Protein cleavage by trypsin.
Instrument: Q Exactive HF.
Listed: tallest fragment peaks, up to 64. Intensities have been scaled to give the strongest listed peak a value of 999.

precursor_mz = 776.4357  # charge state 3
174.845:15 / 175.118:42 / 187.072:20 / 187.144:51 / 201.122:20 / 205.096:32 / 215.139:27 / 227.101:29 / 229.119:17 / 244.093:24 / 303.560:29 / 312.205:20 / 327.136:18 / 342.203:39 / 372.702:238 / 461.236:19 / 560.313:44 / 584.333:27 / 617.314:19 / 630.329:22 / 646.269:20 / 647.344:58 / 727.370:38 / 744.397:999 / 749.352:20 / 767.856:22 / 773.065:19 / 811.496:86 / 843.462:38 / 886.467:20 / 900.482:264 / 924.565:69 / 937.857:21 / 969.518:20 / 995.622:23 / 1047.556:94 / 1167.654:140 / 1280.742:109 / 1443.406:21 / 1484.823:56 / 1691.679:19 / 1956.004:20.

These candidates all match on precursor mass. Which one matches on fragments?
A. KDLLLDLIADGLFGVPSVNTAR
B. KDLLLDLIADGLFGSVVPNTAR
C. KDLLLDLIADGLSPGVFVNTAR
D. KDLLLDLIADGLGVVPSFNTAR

Candidate A: KDLLLDLIADGLFGVPSVNTAR. Matches (b and y ions) = 14 for A, 11 for B, 9 for C and 8 for D.

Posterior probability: 99%
Labelled peaks:
* 175.118 = y1
* 187.072 = internal-AD
* 201.122 = internal-DL-CO
* 205.096 = internal-FG
* 227.101 = b2-NH3
* 229.119 = internal-DL
* 244.093 = internal-ADG
* 342.203 = internal-DLL
* 372.702 = y7²⁺
* 560.313 = y5
* 584.333 = b11²⁺
* 647.344 = y6
* 727.370 = y7-NH3
* 744.397 = y7
* 811.496 = b7
* 843.462 = y8
* 900.482 = y9
* 924.565 = b8
* 1047.556 = y10
* 1167.654 = b11
* 1280.742 = b12
* 1484.823 = b14